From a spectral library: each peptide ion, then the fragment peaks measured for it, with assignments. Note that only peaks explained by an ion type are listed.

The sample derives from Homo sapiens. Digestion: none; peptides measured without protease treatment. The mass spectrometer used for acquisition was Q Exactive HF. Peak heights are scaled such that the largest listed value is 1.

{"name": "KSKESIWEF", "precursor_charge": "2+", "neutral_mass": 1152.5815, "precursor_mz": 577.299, "mz": [84.045, 84.082, 86.097, 102.056, 120.082, 159.092, 166.087, 216.136, 277.119, 673.392, 831.473, 859.471, 988.513], "intensity": [0.089, 0.490, 1.000, 0.066, 0.416, 0.449, 0.329, 0.037, 0.467, 0.189, 0.062, 0.180, 0.148], "annotation": ["E-H2O immonium", "K-NH3 immonium", "L/I immonium", "E immonium", "F immonium", "W immonium", "y1", "b2", "y2-H2O", "b6", "a7", "b7", "b8"]}
Conf.: 95%

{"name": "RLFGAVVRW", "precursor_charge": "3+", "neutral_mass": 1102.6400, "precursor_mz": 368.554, "mz": [86.097, 120.081, 205.098, 270.193, 460.267, 474.284, 545.322, 559.336], "intensity": [0.446, 1.000, 0.053, 0.026, 0.101, 0.070, 0.066, 0.054], "annotation": ["L/I immonium", "F immonium", "y1", "b2", "y3", "b4", "b5", "y4"]}
Conf.: 99%

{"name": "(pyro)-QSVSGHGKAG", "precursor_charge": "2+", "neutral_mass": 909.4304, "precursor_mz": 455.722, "mz": [72.081, 76.040, 84.045, 84.081, 101.071, 110.072, 147.076, 270.145, 275.172, 280.130, 282.121, 307.156, 332.193, 367.160, 380.204, 385.172, 418.207, 469.251, 526.275, 613.307], "intensity": [1.000, 0.041, 0.114, 0.238, 0.042, 0.241, 0.186, 0.106, 0.048, 0.072, 0.044, 0.068, 0.172, 0.059, 0.050, 0.067, 0.070, 0.099, 0.107, 0.154], "annotation": ["V immonium", "y1", "a1", "K-NH3 immonium", "Q immonium", "H immonium", "y2", "a3", "y3", "b3-H2O", "internal-SGH", "y7^2", "y4", "b4-H2O", "internal-GHGK", "b4", "b9^2", "y5", "y6", "y7"]}
Conf.: 99%

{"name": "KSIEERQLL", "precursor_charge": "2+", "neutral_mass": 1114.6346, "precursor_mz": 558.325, "mz": [84.045, 84.081, 86.097, 101.072, 102.056, 132.102, 198.124, 199.108, 216.134, 245.186, 458.262, 529.345, 658.389, 787.432, 900.514, 987.548], "intensity": [0.053, 1.000, 0.563, 0.033, 0.050, 0.167, 0.054, 0.027, 0.046, 0.025, 0.025, 0.029, 0.104, 0.206, 0.305, 0.643], "annotation": ["E-H2O immonium", "K-NH3 immonium", "L/I immonium", "Q immonium", "E immonium", "y1", "b2-H2O", "b2-NH3", "b2", "y2", "b4", "y4", "y5", "y6", "y7", "y8"]}
Conf.: 99%